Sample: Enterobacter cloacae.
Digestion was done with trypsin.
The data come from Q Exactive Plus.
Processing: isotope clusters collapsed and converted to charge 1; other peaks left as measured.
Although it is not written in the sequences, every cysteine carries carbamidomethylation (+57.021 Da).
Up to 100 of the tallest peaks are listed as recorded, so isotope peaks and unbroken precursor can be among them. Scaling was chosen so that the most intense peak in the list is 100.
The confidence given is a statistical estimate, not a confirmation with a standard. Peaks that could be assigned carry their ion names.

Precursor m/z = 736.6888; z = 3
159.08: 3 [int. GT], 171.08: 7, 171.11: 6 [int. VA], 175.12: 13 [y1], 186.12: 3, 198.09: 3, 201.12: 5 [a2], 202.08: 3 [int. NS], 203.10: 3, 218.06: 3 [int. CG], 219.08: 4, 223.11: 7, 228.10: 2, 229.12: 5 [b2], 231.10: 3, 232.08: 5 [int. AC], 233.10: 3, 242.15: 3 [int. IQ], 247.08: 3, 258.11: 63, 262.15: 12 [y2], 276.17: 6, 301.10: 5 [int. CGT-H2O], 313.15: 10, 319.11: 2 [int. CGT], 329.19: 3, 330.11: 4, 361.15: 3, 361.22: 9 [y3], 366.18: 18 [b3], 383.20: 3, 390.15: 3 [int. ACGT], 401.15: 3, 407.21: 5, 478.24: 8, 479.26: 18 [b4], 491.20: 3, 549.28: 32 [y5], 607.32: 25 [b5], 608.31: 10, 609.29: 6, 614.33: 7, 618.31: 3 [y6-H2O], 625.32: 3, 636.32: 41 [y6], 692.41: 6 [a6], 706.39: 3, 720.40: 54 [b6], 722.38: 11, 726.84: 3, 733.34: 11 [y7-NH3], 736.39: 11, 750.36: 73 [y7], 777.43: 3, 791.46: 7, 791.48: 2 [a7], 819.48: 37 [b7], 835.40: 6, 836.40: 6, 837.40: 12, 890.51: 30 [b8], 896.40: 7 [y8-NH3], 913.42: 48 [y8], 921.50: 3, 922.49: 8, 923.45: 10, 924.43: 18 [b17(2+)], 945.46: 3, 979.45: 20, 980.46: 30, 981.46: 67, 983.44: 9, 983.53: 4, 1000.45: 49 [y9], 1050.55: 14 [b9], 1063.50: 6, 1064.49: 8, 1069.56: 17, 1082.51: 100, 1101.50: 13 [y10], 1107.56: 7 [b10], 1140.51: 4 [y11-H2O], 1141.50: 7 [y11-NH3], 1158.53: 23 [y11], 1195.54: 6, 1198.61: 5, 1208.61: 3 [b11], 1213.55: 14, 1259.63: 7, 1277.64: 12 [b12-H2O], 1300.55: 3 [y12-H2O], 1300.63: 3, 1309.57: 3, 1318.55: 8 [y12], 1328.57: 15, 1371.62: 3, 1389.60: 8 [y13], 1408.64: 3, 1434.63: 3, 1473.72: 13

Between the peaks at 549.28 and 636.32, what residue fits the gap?
A gap of 87.04 fits serine (S), residue mass 87.03.

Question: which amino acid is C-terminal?
Arginine (R)

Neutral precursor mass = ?
Take the m/z, subtract 1.00728, multiply what remains by 3, and you get 2207.045 Da.

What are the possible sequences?
VEHIQIVACGTSYNSGMVSR
Assignment confidence: confident, 99%

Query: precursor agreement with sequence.
m/z (calc) = 736.6894; error = -0.8 ppm.

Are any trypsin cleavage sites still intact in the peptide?
None.